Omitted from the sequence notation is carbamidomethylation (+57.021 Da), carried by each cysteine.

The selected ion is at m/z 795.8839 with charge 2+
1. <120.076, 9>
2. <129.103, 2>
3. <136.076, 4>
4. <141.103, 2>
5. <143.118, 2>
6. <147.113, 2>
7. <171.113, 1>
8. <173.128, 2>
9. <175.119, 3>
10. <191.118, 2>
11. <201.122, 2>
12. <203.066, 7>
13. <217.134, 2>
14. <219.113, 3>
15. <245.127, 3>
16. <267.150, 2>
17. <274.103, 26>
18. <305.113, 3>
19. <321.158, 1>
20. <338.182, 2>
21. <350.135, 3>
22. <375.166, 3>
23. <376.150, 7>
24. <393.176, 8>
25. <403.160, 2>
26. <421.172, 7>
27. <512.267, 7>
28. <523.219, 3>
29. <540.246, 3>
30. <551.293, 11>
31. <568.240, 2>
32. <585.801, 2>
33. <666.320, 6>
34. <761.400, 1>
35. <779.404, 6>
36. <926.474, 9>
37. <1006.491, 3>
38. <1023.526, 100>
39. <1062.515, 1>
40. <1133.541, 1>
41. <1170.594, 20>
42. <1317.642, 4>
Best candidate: SDAFFPFIDNVYR (high)
Modifications: none; Calculated monoisotopic mass: 1589.7514 Da; Intensity explained: 83%; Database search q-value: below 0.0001; Neutral mass: 1589.753 Da; Specificity: one end was not made by the enzyme
Annotated peaks:
  175.119 y1
  338.182 y2
  551.293 y4
  666.320 y5
  779.404 y6
  926.474 y7
  1023.526 y8
  512.267 y8^2
  1170.594 y9
  585.801 y9^2
  203.066 b2
  274.103 b3
  421.172 b4
  568.240 b5
  321.158 y2-NH3
  761.400 y6-H2O
  1006.491 y8-NH3
  403.160 b4-H2O
  393.176 a4
  540.246 a5
  191.118 AF-CO internal
  217.134 FP-CO internal
  219.113 AF internal
  245.127 FP internal
  136.076 imm Y

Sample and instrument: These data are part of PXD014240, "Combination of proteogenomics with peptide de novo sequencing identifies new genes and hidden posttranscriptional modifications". The analysed material came from Sordaria macrospora. Experimental condition: strain: R19027 (wild type); genotype: wild type; genome: PRJNA391581; material: mycelium; time: 7 days; medium: BMM liquid medium; method: trypsin digestion, pH 8. The peptides come from proteins digested with trypsin.